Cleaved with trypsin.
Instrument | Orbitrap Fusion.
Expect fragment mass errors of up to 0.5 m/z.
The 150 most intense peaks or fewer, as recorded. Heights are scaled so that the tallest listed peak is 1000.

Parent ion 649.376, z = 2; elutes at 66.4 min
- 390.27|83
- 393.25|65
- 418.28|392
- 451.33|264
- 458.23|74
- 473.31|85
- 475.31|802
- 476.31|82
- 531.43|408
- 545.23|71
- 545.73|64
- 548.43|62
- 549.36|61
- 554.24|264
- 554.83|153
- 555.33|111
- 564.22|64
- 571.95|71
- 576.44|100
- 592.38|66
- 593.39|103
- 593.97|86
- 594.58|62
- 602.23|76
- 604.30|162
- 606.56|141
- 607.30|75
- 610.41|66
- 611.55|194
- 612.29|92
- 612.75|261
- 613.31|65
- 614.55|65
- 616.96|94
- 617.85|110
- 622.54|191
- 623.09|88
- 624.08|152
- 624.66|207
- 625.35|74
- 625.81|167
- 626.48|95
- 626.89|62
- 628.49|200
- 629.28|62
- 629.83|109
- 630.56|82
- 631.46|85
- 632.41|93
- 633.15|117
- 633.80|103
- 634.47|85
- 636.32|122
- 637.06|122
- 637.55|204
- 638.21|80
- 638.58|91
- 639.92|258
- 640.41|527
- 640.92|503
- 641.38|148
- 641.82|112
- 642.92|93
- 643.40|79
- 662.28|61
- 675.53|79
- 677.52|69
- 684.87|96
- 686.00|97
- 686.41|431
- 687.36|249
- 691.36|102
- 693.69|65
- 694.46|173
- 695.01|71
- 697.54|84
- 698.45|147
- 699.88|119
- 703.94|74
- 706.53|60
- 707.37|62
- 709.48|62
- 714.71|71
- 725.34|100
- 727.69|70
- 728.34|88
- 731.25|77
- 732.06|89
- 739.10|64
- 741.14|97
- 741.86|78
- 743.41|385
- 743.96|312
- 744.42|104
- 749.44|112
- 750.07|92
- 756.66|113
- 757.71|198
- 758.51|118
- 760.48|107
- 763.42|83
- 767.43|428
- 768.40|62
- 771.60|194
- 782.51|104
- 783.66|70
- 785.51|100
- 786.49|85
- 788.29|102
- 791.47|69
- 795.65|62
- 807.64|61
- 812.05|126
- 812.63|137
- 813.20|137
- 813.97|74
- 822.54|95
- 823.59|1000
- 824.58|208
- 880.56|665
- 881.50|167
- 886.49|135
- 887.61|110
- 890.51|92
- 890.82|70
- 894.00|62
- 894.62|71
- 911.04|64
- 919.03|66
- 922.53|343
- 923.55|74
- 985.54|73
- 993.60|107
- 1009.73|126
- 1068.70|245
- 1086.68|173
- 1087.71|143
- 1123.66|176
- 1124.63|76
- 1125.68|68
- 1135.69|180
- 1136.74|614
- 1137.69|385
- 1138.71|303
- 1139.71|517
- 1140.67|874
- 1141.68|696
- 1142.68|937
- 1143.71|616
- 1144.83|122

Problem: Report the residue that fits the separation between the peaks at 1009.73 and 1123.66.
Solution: For a gap of 113.93, the match is asparagine (N), with residue mass 114.04.

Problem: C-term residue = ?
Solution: It is arginine (R).

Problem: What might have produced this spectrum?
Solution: [+304.2071]-LIYEVSNR
Certainty: secure

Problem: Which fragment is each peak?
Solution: 475.31 -> y(4) | 604.30 -> y(5) | 767.43 -> y(6) | 880.56 -> y(7) | 418.28 -> b(1) | 531.43 -> b(2) | 694.46 -> b(3) | 823.59 -> b(4) | 922.53 -> b(5) | 1009.73 -> b(6) | 1123.66 -> b(7) | 390.27 -> a(1) | 640.41 -> p-H2O++ | 476.31 -> y(4) isotope | 768.40 -> y(6) isotope | 824.58 -> b(4) isotope | 881.50 -> y(7) isotope | 923.55 -> b(5) isotope | 1124.63 -> b(7) isotope